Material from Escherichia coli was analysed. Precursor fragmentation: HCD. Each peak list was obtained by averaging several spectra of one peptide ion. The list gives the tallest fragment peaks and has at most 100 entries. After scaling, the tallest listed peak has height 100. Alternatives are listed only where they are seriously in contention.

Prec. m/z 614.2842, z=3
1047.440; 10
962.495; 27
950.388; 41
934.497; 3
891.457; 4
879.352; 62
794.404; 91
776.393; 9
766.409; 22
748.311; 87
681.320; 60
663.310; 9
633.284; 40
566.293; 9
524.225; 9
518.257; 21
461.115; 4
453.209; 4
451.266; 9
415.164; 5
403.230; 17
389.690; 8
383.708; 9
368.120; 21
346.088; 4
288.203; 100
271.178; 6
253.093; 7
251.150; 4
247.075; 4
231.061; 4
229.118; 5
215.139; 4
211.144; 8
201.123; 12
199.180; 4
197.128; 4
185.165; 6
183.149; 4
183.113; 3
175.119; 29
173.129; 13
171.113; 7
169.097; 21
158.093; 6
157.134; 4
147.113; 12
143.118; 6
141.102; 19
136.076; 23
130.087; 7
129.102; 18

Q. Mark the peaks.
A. 141.102 -> int(PA-CO), 158.093 -> y1-NH3, 169.097 -> int(PA), 173.129 -> a2, 175.119 -> y1, 183.113 -> b2-H2O, 183.149 -> int(LP-CO), 201.123 -> b2, 211.144 -> int(LP), 229.118 -> int(DL), 231.061 -> int(DD), 247.075 -> int(MD), 251.150 -> int(IH), 253.093 -> int(HD), 271.178 -> y2-NH3, 288.203 -> y2, 346.088 -> int(DDD), 368.120 -> int(HDD), 403.230 -> y3, 415.164 -> int(PAMD), 451.266 -> b4, 461.115 -> int(DDDD), 518.257 -> y4, 524.225 -> y9++, 566.293 -> b5, 633.284 -> y5, 663.310 -> b6-H2O, 681.320 -> b6, 748.311 -> y6, 766.409 -> a7, 776.393 -> b7-H2O, 794.404 -> b7, 879.352 -> y7, 891.457 -> b8, 934.497 -> a9, 950.388 -> y8, 962.495 -> b9, 1047.440 -> y9

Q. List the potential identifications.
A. SLIHDDLPAMDDDDLR (0.99)